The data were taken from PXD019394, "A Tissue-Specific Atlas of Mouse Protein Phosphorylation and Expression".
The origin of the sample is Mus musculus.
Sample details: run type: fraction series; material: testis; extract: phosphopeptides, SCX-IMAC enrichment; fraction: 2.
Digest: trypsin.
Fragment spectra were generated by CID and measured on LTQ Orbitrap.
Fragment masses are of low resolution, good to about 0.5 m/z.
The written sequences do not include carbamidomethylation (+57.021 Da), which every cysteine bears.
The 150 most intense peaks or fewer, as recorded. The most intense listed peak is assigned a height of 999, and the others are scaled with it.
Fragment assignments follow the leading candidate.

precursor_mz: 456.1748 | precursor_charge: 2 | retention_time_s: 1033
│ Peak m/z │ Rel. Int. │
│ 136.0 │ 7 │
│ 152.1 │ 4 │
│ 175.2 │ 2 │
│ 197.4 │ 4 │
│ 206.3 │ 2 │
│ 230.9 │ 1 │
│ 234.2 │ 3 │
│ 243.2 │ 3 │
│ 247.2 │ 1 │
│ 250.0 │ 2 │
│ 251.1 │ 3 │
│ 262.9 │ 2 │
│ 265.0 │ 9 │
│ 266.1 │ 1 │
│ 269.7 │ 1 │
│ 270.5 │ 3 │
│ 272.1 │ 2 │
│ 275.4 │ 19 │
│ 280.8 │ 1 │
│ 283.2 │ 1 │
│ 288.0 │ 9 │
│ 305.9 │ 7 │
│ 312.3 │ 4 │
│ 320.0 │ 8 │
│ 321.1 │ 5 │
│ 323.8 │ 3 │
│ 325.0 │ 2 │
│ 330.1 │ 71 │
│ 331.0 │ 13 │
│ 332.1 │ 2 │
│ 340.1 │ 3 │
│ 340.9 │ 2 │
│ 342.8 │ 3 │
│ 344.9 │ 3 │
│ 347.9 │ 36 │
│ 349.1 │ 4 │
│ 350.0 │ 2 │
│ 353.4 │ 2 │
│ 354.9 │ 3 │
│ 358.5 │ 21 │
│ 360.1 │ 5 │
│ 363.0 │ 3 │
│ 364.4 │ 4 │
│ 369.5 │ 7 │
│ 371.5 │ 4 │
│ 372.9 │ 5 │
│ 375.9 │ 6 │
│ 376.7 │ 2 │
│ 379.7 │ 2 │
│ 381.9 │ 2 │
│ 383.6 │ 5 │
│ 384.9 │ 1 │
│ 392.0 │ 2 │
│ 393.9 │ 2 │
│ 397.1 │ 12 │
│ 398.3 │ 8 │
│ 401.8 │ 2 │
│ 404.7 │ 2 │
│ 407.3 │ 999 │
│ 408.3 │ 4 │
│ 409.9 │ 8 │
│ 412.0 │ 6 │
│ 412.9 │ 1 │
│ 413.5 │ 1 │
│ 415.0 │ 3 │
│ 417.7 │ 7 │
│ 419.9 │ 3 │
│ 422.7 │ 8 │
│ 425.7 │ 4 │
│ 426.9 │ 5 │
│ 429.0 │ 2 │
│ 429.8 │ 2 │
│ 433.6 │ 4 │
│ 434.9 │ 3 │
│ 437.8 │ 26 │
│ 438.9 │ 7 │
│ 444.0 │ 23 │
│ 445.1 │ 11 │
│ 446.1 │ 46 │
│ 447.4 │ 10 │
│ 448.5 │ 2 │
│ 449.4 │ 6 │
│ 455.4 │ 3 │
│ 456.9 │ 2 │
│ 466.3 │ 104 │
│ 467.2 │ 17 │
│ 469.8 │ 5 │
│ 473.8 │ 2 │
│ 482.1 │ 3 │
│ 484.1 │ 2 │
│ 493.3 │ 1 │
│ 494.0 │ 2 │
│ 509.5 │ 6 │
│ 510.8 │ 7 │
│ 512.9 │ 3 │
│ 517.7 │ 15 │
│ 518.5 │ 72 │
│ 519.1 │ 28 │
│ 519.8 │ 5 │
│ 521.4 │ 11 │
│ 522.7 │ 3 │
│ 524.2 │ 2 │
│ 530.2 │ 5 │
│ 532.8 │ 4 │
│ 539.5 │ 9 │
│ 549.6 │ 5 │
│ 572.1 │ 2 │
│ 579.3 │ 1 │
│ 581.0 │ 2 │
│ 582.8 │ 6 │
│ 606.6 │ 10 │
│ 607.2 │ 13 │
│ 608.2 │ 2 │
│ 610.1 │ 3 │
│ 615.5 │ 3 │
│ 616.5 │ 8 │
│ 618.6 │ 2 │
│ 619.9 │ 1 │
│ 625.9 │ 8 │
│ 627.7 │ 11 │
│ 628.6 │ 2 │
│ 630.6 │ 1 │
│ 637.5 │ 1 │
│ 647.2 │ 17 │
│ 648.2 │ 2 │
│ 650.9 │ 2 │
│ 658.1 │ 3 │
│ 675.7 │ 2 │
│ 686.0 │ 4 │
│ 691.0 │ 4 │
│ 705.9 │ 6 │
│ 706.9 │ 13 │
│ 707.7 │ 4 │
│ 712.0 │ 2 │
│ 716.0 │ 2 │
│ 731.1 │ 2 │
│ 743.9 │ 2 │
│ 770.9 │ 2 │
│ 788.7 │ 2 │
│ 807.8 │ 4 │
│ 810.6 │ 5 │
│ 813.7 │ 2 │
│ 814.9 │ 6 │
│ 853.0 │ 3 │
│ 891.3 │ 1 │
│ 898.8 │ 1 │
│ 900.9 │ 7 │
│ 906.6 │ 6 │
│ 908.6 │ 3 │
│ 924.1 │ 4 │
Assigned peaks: y4 466.3, b3 +S(ph)PT(ph) 446.1, b3-H3PO4 347.9, precursor-H3PO4 2+ 407.3, y4 isotope 467.2
Shortlist:
#1 S(ph)PT(ph)PPPR | 98%
Mods: phosphorylation on S1 and phosphorylation on T3
Molecular formula: C33H56N10O16P2
Monoisotopic mass: 910.3351 Da
Share of listed intensity explained: 59%
Source protein: Serine/arginine repetitive matrix protein 1 (Srrm1, Q52KI8)
Location: 591-597
Species: Mus musculus
Order not shown by the fragments: S1-T3, P4-R7